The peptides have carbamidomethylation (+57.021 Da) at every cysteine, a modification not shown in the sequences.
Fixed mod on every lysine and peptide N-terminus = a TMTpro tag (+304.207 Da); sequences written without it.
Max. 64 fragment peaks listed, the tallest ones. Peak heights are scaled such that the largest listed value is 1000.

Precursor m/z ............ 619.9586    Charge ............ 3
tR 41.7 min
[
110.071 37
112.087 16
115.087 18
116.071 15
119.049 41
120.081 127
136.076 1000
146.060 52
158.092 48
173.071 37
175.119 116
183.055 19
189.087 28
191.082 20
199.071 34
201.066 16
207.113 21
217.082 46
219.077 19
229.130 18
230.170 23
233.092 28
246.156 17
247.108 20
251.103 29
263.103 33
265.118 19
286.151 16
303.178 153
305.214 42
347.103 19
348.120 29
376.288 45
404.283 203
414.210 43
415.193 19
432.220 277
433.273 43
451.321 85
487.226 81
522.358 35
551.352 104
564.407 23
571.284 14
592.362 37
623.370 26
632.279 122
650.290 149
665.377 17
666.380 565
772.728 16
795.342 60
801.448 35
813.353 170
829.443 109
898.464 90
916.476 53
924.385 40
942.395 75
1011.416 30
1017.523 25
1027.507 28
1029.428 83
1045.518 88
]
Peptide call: VFDYSEYW[+31.9898]EGAR, 0.90
Modifications: dioxidation on W8; Elemental formula: C79[13C]7H117N17[15N]2O27; Calculated mass: 1856.8542 Da; Intensity explained: 85%; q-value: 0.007; Measured neutral mass: 1856.854 Da; Order not shown by the fragments: none
Peak labels:
[
110.071 37 = ?
112.087 16 = immonium R-NH3
115.087 18 = ?
116.071 15 = ?
119.049 41 = ?
120.081 127 = immonium F
136.076 1000 = immonium Y
146.060 52 = ?
158.092 48 = y1-NH3
173.071 37 = ?
175.119 116 = y1
183.055 19 = ?
189.087 28 = SE-CO internal
191.082 20 = ?
199.071 34 = SE-H2O internal
201.066 16 = ?
207.113 21 = ?
217.082 46 = SE internal
219.077 19 = ?
229.130 18 = y2-NH3
230.170 23 = ?
233.092 28 = YS-H2O internal
246.156 17 = y2
247.108 20 = ?
251.103 29 = YS internal
263.103 33 = FD internal
265.118 19 = ?
286.151 16 = y3-NH3
303.178 153 = y3
305.214 42 = intact tag
347.103 19 = ?
348.120 29 = W[+31.9898]E internal
376.288 45 = a1
404.283 203 = b1
414.210 43 = y4-H2O
415.193 19 = y4-NH3
432.220 277 = y4
433.273 43 = ?
451.321 85 = ?
487.226 81 = ?
522.358 35 = ?
551.352 104 = b2
564.407 23 = ?
571.284 14 = ?
592.362 37 = ?
623.370 26 = ?
632.279 122 = y5-H2O
650.290 149 = y5
665.377 17 = ?
666.380 565 = b3
772.728 16 = ?
795.342 60 = y6-H2O
801.448 35 = a4
813.353 170 = y6
829.443 109 = b4
898.464 90 = b5-H2O
916.476 53 = b5
924.385 40 = y7-H2O
942.395 75 = y7
1011.416 30 = y8-H2O
1017.523 25 = a6
1027.507 28 = b6-H2O
1029.428 83 = y8
1045.518 88 = b6
]

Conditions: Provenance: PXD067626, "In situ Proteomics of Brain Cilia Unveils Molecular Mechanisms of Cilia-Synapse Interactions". The material is from Mus musculus. Proximity biotinylation with an Arl13b-TurboID knock-in mouse was used to map the proteome of primary cilia in brain and compare it with kidney cilia. Streptavidin-enriched biotinylated proteins from TurboID and control tissues were quantified by multiplexed TMTpro proteomics after high-pH fractionation. The sample: extract: streptavidin-enriched biotinylated proteins; fraction: fraction 5. The protease used was trypsin. MS/MS fragmentation: HCD.